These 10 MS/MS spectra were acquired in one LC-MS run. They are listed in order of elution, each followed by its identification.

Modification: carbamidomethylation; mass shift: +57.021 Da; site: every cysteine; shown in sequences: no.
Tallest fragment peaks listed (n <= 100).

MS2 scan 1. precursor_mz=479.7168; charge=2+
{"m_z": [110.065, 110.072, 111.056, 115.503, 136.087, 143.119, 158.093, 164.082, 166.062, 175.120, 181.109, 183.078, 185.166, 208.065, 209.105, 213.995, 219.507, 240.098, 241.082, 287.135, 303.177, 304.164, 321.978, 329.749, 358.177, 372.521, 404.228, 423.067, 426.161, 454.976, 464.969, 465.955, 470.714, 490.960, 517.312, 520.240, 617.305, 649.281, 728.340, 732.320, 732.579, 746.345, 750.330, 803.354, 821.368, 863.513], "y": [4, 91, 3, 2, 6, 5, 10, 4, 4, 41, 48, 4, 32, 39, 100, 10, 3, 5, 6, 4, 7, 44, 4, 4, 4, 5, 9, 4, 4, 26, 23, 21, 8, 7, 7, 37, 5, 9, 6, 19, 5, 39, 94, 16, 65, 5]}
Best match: HATESEER
Match probability: 99%
Theoretical neutral mass: 957.4152 Da
Bonds covered: 6 of 7
Organism: Homo sapiens
Precursor neutral mass: 957.419 Da
Interpreted peaks: b_2 = 209.105, y_6 = 750.330, imm H = 110.072, y_7 = 821.368, a_2 = 181.109, y_2 = 304.164, y_1 = 175.120, y_4 = 520.240, y_6-H2O = 732.320, y_7-H2O = 803.354, y_1-NH3 = 158.093, y_5 = 649.281, parent-H2O(2+) = 470.714, y_2-NH3 = 287.135

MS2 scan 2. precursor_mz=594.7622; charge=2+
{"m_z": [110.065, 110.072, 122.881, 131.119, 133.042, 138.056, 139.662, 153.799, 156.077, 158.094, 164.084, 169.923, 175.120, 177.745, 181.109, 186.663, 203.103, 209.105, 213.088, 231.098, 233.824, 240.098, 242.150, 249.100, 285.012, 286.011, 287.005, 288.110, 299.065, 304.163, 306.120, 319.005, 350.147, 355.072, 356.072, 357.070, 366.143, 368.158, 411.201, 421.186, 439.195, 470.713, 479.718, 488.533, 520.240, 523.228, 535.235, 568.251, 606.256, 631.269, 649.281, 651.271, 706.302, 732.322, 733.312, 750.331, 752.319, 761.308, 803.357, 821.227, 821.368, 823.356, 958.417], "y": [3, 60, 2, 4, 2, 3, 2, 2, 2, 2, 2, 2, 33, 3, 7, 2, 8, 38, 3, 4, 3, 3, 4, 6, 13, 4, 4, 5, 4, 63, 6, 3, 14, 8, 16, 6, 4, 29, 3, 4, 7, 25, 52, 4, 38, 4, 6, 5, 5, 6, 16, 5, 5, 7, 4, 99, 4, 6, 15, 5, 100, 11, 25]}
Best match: TEHATESEER
Match probability: 99%
Theoretical neutral mass: 1187.5055 Da
Bonds covered: 7 of 9
Organism: Homo sapiens
Precursor neutral mass: 1187.510 Da
Interpreted peaks: y_7 = 821.368, y_6 = 750.331, y_2 = 304.163, imm H = 110.072, y_8(2+) = 479.718, internal HA = 209.105, y_4 = 520.240, y_1 = 175.120, b_3 = 368.158, y_8-H2O(2+) = 470.713, y_5 = 649.281, y_7-H2O = 803.357, b_3-H2O = 350.147, a_2 = 203.103, b_4 = 439.195, y_6-H2O = 732.322, internal HA-CO = 181.109, y_5-H2O = 631.269, y_9-H2O(2+) = 535.235, b_6-H2O = 651.271, b_2 = 231.098, b_4-H2O = 421.186, a_4 = 411.201, b_2-H2O = 213.088, y_1-NH3 = 158.094

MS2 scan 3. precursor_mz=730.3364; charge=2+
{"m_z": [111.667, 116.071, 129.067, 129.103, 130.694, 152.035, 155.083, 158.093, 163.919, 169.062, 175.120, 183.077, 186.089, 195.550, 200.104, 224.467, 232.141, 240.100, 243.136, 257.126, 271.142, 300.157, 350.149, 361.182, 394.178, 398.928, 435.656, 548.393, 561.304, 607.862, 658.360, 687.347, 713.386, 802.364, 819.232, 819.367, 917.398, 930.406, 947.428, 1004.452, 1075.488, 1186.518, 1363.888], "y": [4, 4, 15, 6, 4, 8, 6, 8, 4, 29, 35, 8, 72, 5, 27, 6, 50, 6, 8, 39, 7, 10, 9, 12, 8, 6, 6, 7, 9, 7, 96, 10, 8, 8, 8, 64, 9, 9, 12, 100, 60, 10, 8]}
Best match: GQAQAGQ[+0.9840]CPSLEGR
Match probability: 99%
Theoretical neutral mass: 1458.6521 Da
Bonds covered: 10 of 13
Organism: Homo sapiens
Precursor neutral mass: 1458.658 Da
Interpreted peaks: y_9 = 1004.452, y_6 = 658.360, b_2 = 186.089, y_10 = 1075.488, y_2 = 232.141, b_3 = 257.126, y_1 = 175.120, b_2-NH3 = 169.062, internal QA = 200.104, internal AG = 129.067, y_8 = 947.428, y_3 = 361.182, y_11-NH3 = 1186.518, internal LEG = 300.157, y_8-NH3 = 930.406, y_5 = 561.304, internal LE = 243.136, a_2 = 158.093, internal AQA = 271.142, b_3-NH3 = 240.100

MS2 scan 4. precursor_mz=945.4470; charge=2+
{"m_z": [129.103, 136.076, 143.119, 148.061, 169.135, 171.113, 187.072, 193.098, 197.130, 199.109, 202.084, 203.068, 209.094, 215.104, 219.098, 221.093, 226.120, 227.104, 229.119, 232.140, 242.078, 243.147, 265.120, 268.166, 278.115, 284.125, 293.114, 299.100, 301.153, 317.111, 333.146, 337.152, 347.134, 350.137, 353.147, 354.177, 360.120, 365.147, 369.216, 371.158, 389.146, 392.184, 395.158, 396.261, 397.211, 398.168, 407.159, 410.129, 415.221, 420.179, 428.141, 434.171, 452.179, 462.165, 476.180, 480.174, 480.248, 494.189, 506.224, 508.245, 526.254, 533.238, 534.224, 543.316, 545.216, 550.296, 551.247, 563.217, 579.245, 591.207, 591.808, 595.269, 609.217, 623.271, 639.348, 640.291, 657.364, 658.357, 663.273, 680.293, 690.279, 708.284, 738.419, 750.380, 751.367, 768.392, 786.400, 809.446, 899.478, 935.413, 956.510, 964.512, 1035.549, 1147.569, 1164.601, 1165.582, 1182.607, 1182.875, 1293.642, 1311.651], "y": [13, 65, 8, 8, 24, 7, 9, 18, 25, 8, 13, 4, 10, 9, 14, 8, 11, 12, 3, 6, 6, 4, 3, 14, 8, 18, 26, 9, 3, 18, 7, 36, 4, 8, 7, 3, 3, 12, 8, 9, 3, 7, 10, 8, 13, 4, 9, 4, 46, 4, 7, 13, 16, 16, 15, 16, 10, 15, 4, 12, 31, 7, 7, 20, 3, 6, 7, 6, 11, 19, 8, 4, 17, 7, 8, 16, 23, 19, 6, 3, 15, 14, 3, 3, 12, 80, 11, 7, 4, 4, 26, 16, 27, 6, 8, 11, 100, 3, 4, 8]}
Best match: VDSGGYEPEGLENKPVAE
Match probability: 99%
Theoretical neutral mass: 1888.8691 Da
Bonds covered: 11 of 17
Organism: Homo sapiens
Precursor neutral mass: 1888.879 Da
Interpreted peaks: y_11 = 1182.607, y_7-H2O = 768.392, imm Y = 136.076, y_4 = 415.221, internal PEGLE = 526.254, internal YE = 293.114, y_9 = 956.510, internal PV = 197.130, internal PV-CO = 169.135, y_6 = 657.364, y_5 = 543.316, b_3-H2O = 284.125, internal GY-CO = 193.098, internal DSGG = 317.111, b_7-H2O = 690.279, b_7 = 708.284, y_2 = 219.098, internal PVA = 268.166, internal SGG = 202.084, y_4-H2O = 397.211, internal EP = 227.104, internal SGGY = 365.147, y_7 = 786.400, y_11-NH3 = 1165.582, b_6 = 579.245, internal EP-H2O = 209.094, b_2 = 215.104, internal GGYE = 407.159, internal EG = 187.072, internal EP-CO = 199.109, internal GYE = 350.137, y_1 = 148.061, internal GGY = 278.115, y_11-H2O = 1164.601, y_12 = 1311.651, internal GL-CO = 143.119, internal GY = 221.093, y_11(2+) = 591.808, y_6-H2O = 639.348, internal KPVA = 396.261, internal GL = 171.113, a_6 = 551.247, internal NK = 243.147, y_12-H2O = 1293.642, internal DS = 203.068, b_5-H2O = 398.168, y_8 = 899.478, a_7 = 680.293, internal YE-CO = 265.120

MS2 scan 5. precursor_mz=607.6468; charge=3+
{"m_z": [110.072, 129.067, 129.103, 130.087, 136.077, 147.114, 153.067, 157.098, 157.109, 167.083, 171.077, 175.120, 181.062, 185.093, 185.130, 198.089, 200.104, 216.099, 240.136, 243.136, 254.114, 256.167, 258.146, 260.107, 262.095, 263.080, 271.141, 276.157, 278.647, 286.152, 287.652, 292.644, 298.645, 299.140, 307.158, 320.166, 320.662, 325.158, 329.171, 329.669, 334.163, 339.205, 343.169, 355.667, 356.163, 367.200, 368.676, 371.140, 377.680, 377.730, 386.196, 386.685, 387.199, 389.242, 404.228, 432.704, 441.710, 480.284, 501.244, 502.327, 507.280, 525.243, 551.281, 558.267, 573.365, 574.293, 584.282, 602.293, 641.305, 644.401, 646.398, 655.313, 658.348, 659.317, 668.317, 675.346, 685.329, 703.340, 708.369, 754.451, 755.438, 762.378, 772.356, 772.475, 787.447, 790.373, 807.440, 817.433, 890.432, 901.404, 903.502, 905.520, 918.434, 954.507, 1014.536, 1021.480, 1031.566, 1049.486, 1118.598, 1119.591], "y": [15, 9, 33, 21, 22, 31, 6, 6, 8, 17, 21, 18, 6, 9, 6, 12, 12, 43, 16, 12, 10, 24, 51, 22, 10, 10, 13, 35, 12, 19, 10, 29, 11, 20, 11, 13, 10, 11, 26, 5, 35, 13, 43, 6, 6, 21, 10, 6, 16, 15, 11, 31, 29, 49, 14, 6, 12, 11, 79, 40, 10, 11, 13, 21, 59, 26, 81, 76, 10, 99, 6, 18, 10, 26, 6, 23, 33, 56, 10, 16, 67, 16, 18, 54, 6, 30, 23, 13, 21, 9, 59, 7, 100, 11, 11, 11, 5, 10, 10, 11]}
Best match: RETNTTSQMQAALLEK
Match probability: 99%
Theoretical neutral mass: 1819.9098 Da
Bonds covered: 14 of 15
Organism: Homo sapiens
Precursor neutral mass: 1819.919 Da
Interpreted peaks: b_8 = 918.434, y_6 = 644.401, b_5-H2O = 584.282, b_4 = 501.244, b_5 = 602.293, y_7-NH3 = 755.438, y_5 = 573.365, y_8 = 903.502, b_6 = 703.340, y_2-H2O = 258.146, y_3 = 389.242, internal TN = 216.099, b_6-H2O(2+) = 343.169, y_4 = 502.327, y_2 = 276.157, b_6-H2O = 685.329, y_1-H2O = 129.103, y_1 = 147.114, b_7-H2O(2+) = 386.685, b_7 = 790.373, b_5-H2O(2+) = 292.644, b_3 = 387.199, internal AAL = 256.167, a_6 = 675.346, internal QM = 260.107, a_8 = 890.432, y_1-NH3 = 130.087, b_2 = 286.152, b_7-H2O = 772.356, a_7 = 762.378, y_7-H2O = 754.451, y_7-H2O(2+) = 377.730, internal QAA = 271.141, internal QA = 200.104, internal LE = 243.136, internal TN-H2O = 198.089, y_9-NH3 = 1014.536, b_9(2+) = 525.243, y_9-H2O(2+) = 507.280, y_10 = 1118.598, b_8-NH3 = 901.404, internal AL = 185.130, y_9 = 1031.566

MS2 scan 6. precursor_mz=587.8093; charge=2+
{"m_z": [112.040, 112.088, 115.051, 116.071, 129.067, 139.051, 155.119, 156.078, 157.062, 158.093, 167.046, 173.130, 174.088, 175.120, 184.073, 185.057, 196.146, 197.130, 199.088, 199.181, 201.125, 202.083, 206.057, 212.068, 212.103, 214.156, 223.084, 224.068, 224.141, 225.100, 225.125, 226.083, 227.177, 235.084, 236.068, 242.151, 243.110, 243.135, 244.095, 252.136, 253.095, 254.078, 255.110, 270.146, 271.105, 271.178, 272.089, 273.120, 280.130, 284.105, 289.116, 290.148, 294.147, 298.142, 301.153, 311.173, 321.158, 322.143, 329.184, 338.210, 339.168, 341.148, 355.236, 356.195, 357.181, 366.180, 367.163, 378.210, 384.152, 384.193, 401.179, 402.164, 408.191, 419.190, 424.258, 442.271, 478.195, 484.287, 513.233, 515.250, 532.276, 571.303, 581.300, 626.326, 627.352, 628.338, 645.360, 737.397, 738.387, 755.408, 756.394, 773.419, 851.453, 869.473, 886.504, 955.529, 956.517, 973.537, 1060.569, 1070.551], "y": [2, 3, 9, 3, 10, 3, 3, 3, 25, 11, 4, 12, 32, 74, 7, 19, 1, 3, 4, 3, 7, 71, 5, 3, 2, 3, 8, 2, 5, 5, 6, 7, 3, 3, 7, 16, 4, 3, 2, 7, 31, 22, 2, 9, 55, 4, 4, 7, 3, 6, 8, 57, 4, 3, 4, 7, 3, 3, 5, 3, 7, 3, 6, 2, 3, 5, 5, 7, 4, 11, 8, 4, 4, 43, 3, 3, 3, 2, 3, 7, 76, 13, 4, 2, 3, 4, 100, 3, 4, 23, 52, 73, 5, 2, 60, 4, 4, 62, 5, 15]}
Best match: NSSLQLLEDR
Match probability: 99%
Theoretical neutral mass: 1173.5990 Da
Bonds covered: 9 of 9
Organism: Homo sapiens
Precursor neutral mass: 1173.604 Da
Interpreted peaks: y_5 = 645.360, y_4 = 532.276, y_1 = 175.120, y_6 = 773.419, b_2 = 202.083, y_8 = 973.537, y_7 = 886.504, y_2 = 290.148, b_3-H2O = 271.105, y_6-NH3 = 756.394, y_3 = 419.190, a_2 = 174.088, y_6-H2O = 755.408, b_2-NH3 = 185.057, internal LQ = 242.151, internal SL-CO = 173.130, b_4-H2O = 384.193, y_1-NH3 = 158.093, y_3-H2O = 401.179, b_3 = 289.116, y_2-NH3 = 273.120, b_2-H2O = 184.073, internal SL = 201.125, y_6-H2O(2+) = 378.210, y_4-NH3 = 515.250, internal SLQ-H2O = 311.173, internal LQL = 355.236, internal LE-H2O = 225.125, internal SLQ = 329.184, y_9 = 1060.569, y_5-NH3 = 628.338, y_8-H2O = 955.529, y_3-NH3 = 402.164, b_3-NH3 = 272.089, y_8-NH3 = 956.517, b_5-NH3 = 513.233, internal SLQL = 442.271, y_5-H2O = 627.352, internal LE = 243.135, imm R-NH3 = 112.088, internal LL = 227.177, internal LL-CO = 199.181, internal LQ-CO = 214.156, y_7-NH3 = 869.473

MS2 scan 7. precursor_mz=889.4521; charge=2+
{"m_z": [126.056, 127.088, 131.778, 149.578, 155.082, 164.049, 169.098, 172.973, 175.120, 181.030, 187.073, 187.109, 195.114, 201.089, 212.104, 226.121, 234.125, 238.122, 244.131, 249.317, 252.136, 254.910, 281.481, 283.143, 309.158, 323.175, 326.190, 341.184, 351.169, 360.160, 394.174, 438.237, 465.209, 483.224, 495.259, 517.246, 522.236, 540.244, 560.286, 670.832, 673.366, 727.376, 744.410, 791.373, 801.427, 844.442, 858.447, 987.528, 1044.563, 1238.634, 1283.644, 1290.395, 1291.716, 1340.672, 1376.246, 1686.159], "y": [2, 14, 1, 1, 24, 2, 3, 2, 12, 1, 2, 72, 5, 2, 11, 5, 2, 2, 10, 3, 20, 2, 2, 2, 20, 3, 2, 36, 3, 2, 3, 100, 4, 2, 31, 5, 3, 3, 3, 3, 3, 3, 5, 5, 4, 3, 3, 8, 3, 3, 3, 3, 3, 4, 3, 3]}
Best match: GPAGEAGPPGPPGLQGPPGPA
Match probability: 99%
Theoretical neutral mass: 1776.8795 Da
Bonds covered: 12 of 20
Organism: Homo sapiens
Precursor neutral mass: 1776.890 Da
Interpreted peaks: y_5 = 438.237, y_2 = 187.109, y_4 = 341.184, y_6 = 495.259, b_2 = 155.082, internal GPP = 252.136, internal GPPG = 309.158, a_2 = 127.088, y_3 = 244.131, y_11 = 987.528, b_3 = 226.121, b_10 = 791.373, internal PP = 195.114, b_16 = 1340.672, b_6-H2O = 465.209, b_7 = 540.244, y_4-H2O = 323.175, b_7-H2O = 522.236, b_5-H2O = 394.174, y_12 = 1044.563, b_15 = 1283.644, y_2-H2O = 169.098, b_6 = 483.224, internal EA = 201.089, internal GE = 187.073, b_4 = 283.143

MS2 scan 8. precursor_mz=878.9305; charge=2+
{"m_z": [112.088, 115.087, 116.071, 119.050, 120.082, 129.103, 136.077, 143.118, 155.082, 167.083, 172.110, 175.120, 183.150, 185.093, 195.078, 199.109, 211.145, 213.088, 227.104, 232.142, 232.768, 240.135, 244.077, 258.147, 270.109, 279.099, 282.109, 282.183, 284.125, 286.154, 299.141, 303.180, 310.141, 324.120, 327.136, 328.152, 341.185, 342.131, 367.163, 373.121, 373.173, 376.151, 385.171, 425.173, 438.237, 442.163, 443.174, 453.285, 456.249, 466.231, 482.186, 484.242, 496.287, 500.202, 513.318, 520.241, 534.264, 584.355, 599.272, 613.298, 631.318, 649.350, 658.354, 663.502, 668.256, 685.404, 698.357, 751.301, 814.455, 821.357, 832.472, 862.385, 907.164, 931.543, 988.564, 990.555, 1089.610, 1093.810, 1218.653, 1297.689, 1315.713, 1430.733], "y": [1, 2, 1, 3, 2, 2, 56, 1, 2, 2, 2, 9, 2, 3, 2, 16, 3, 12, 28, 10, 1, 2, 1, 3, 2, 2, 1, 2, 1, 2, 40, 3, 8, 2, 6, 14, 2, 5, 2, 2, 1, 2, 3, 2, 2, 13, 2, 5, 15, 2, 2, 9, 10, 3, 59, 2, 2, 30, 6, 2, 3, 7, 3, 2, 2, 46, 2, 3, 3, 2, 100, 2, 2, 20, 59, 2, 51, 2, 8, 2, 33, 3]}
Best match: YYDPETGVFTAPLAGR
Match probability: 90%
Theoretical neutral mass: 1755.8468 Da
Bonds covered: 13 of 15
Organism: Homo sapiens
Precursor neutral mass: 1755.846 Da
Interpreted peaks: y_8 = 832.472, y_10 = 988.564, y_5 = 513.318, imm Y = 136.077, y_11 = 1089.610, y_7 = 685.404, a_2 = 299.141, y_13 = 1315.713, y_6 = 584.355, internal PE = 227.104, y_9 = 931.543, internal PE-CO = 199.109, internal PET = 328.152, b_3 = 442.163, internal DP = 213.088, y_2 = 232.142, y_5-NH3 = 496.287, y_1 = 175.120, internal PETGV = 484.242, y_12 = 1218.653, internal PET-H2O = 310.141, y_13-H2O(2+) = 649.350, b_2 = 327.136, internal DPE = 342.131, y_3 = 303.180, internal PETG = 385.171, internal DP-CO = 185.093, y_14 = 1430.733, y_13(2+) = 658.354, y_8-H2O = 814.455, internal PL = 211.145, internal TGV = 258.147, b_6-H2O = 751.301, internal DPE-H2O = 324.120, internal YDP = 376.151, internal PL-CO = 183.150, internal APL = 282.183, y_13-H2O = 1297.689, imm F = 120.082, y_3-NH3 = 286.154, b_5 = 668.256, internal TGV-H2O = 240.135, internal YD = 279.099, imm R-NH3 = 112.088

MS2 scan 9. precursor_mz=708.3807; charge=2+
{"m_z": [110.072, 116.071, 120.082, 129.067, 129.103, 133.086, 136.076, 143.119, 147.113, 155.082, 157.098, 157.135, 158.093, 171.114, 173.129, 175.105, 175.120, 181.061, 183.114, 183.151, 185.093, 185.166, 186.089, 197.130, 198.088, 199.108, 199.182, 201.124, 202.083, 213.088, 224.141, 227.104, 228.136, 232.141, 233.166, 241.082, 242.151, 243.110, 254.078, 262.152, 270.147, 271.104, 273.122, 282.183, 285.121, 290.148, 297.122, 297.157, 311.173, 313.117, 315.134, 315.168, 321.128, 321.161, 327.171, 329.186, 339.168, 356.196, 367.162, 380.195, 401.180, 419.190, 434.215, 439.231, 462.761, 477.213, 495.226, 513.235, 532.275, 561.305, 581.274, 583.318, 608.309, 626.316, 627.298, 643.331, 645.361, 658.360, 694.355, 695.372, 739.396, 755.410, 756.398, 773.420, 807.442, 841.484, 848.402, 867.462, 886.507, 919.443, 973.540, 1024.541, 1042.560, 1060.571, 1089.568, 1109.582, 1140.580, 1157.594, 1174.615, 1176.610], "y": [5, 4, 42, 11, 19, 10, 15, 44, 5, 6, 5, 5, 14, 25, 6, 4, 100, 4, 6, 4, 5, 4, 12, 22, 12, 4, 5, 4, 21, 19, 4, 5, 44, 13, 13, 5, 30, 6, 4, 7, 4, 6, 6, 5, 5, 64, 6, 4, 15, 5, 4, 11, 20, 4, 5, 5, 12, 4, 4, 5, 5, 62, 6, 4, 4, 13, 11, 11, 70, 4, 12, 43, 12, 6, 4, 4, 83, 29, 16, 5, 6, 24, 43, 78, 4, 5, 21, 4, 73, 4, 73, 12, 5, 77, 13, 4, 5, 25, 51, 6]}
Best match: GALNSSLQLLEDR
Match probability: 99%
Theoretical neutral mass: 1414.7416 Da
Bonds covered: 11 of 12
Organism: Homo sapiens
Precursor neutral mass: 1414.747 Da
Interpreted peaks: y_1 = 175.120, y_5 = 645.361, y_6 = 773.420, y_9 = 1060.571, y_7 = 886.507, y_8 = 973.540, y_4 = 532.275, y_2 = 290.148, y_3 = 419.190, y_10 = 1174.615, internal LN = 228.136, y_6-NH3 = 756.398, b_3 = 242.151, y_10-NH3 = 1157.594, y_6-H2O = 755.410, internal NS = 202.083, internal SLQ-H2O = 311.173, y_1-NH3 = 158.093, b_4-NH3 = 339.168, b_2 = 129.067, internal LNS = 315.168, b_6-NH3 = 513.235, b_7-NH3 = 626.316, internal SL-CO = 173.129, y_2-NH3 = 273.122, internal SL-H2O = 183.114, y_3-H2O = 401.180, y_9-H2O = 1042.560, internal SLQ = 329.186, b_9-NH3 = 867.462, b_11-NH3 = 1109.582, internal LNS-H2O = 297.157, b_3-H2O = 224.141, b_4 = 356.196, internal SL = 201.124

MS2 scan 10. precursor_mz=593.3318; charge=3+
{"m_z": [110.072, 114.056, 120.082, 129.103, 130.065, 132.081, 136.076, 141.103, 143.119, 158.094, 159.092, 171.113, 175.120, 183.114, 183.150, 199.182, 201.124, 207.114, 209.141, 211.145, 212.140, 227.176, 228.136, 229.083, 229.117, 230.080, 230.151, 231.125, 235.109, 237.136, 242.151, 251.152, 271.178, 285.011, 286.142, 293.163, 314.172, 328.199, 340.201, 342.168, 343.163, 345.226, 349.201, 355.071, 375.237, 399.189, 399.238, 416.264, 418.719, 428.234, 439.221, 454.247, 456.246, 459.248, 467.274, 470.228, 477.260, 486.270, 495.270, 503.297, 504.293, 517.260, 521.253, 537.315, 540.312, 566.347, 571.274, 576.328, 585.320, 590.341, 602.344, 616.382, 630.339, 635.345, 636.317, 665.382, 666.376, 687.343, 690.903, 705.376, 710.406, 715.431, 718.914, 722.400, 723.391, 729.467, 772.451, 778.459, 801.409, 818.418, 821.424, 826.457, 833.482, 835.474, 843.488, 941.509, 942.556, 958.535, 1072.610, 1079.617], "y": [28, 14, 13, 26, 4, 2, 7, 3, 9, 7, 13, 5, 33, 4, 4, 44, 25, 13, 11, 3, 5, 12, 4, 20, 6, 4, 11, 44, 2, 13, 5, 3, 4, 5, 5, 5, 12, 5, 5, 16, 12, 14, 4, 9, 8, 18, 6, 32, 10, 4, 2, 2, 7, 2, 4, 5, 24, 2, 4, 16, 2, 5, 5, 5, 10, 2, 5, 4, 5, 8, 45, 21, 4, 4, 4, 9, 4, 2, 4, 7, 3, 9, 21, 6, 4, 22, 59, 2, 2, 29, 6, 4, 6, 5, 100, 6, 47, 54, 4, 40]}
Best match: REGLSRHVAGLWAGLR
Match probability: 90%
Theoretical neutral mass: 1776.9860 Da
Bonds covered: 9 of 15
Organism: Homo sapiens
Precursor neutral mass: 1776.974 Da
Interpreted peaks: y_8 = 843.488, y_7 = 772.451, y_9 = 942.556, y_5 = 602.344, y_10 = 1079.617, y_1 = 175.120, y_4 = 416.264, imm H = 110.072, y_3 = 345.226, imm W = 159.092, y_10(2+) = 540.312, y_6 = 715.431, y_1-NH3 = 158.094, y_4-NH3 = 399.238, y_3-NH3 = 328.199, y_5-NH3 = 585.320, y_5-NH3(2+) = 293.163, internal AGL = 242.151, b_9-NH3(2+) = 495.270, internal AGLW = 428.234, y_8-NH3 = 826.457, internal VAG = 228.136, y_2-NH3 = 271.178

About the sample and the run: The biological material was derived from Homo sapiens. Fragmentation = HCD.